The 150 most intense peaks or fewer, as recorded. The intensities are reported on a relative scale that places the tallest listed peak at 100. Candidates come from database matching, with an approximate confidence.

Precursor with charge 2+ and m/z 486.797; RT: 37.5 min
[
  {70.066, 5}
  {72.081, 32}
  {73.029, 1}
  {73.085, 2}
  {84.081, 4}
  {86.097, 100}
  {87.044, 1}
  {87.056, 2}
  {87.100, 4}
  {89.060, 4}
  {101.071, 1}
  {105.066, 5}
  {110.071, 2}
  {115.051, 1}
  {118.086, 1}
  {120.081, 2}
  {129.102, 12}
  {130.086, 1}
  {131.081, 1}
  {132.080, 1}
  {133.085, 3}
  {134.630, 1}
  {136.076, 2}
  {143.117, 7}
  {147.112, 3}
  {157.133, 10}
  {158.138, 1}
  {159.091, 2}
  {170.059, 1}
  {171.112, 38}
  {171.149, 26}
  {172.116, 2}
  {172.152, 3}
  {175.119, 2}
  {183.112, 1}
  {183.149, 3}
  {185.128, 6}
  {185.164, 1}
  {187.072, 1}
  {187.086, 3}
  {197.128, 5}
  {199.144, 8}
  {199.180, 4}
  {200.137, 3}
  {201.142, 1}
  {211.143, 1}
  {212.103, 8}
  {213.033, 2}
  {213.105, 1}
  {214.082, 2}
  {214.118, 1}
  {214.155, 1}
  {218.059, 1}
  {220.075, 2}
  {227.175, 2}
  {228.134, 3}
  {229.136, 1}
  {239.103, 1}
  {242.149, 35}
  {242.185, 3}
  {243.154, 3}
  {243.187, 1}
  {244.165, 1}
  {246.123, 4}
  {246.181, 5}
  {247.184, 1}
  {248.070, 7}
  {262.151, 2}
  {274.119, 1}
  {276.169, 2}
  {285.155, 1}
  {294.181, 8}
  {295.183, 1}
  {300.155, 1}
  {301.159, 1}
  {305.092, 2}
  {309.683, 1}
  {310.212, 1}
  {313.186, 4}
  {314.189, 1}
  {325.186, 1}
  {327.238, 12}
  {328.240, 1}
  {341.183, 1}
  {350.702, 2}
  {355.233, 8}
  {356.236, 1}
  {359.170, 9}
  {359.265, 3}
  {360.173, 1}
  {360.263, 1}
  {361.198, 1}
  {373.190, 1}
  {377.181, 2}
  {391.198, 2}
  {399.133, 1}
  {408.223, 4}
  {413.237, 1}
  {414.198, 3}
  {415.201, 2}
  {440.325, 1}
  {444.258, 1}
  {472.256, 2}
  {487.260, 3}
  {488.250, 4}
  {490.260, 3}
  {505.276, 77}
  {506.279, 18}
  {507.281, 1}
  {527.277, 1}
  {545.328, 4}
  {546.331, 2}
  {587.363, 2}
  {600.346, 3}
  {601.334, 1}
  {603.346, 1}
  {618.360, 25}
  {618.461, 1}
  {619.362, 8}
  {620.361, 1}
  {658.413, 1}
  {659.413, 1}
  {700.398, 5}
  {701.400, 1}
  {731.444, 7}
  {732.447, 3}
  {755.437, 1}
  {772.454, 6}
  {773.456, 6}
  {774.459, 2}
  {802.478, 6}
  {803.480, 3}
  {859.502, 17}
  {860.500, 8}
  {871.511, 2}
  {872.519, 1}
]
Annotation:
70.066 immonium P
84.081 immonium K-NH3
86.097 immonium L/I
87.056 immonium N
87.100 immonium L/I iso1
120.081 immonium F
129.102 y1-H2O
130.086 y1-NH3
143.117 a2
147.112 y1
157.133 int. AI-CO
158.138 int. AI-CO iso1
171.112 b2
172.116 b2 iso1
183.149 int. IP-CO
185.128 int. AI
199.180 int. II-CO
211.143 int. IP
212.103 int. PN
213.105 int. PN iso1
214.155 a3
227.175 int. II
242.149 b3
243.154 b3 iso1
276.169 y2-H2O
294.181 y2
295.183 y2 iso1
309.683 y5²⁺
325.186 int. IPN
327.238 a4
328.240 a4 iso1
355.233 b4
356.236 b4 iso1
359.170 int. PNF
360.173 int. PNF iso1
391.198 y3-NH3
408.223 y3
472.256 int. IPNF
505.276 y4
506.279 y4 iso1
507.281 y4 iso2
601.334 y5-NH3
618.360 y5
619.362 y5 iso1
620.361 y5 iso2
731.444 y6
732.447 y6 iso1
802.478 y7
803.480 y7 iso1
859.502 y8
860.500 y8 iso1
Sequences that fit:
- LGAIIPNFK [near certain]
Formula: C47H77N11O11; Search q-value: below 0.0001; From protein: 1-Cys peroxiredoxin (NEZAVI_LOCUS12877, A0A9P0HLU8); Location: 3-11; Protein's organism: Nezara viridula; Neutral mass: 971.579 Da

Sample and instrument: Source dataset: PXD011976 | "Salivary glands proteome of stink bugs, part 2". This one is from Nezara viridula. Experimental condition: material: salivary glands; sex and stage: mature female; extract: soluble protein extract, trypsin digest. Enzyme: trypsin. Instrument = Q Exactive Plus.